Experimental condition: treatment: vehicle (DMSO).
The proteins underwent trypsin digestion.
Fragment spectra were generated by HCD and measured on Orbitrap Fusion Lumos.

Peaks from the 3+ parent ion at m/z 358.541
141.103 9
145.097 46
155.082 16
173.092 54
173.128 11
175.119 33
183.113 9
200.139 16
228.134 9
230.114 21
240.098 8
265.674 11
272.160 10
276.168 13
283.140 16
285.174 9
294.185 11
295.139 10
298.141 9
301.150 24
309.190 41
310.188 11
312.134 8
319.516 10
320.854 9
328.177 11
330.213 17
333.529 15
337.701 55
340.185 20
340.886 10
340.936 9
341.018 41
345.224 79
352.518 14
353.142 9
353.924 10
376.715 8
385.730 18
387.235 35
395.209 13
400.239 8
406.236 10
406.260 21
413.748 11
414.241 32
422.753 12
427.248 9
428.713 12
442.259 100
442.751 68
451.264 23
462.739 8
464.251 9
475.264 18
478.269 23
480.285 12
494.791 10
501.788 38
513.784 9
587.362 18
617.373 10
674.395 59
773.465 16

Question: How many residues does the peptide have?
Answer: The peptide has 9 residues.

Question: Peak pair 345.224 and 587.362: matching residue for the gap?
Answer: The gap is 242.138, which matches lysine (K) with a diglycine remnant of ubiquitin, residue mass 242.138.

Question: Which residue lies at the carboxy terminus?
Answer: R (arginine).

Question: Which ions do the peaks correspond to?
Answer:
175.12,y1 +R
345.22,y3 +GI
587.36,y4 +K(gg)
294.19,y4^2
674.40,y5 +S
337.70,y5^2
773.47,y6 +V
387.24,y6^2
451.26,y7^2 +Q
501.79,y8^2 +T
173.09,b2 +AT
301.15,b3 +Q
442.26,y7-18^2
442.75,y7-17^2
155.08,b2-18
283.14,b3-18
145.10,a2
200.14,int. QV-28
228.13,int. QV
230.11,int. TQ

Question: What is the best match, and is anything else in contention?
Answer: ATQVSK(gg)GIR [confident]

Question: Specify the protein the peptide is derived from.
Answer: Gelsolin (GSN, P06396), residues 240 to 248; the same sequence is also encoded elsewhere (other genes: 1).

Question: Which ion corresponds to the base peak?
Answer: The peak at m/z 442.259 is the ion y7-18^2, which here means the last 7 residues (QVSKGIR), charge 2+ after loss of water.

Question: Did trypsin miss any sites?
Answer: There are none.

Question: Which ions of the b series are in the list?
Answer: b2 and b3.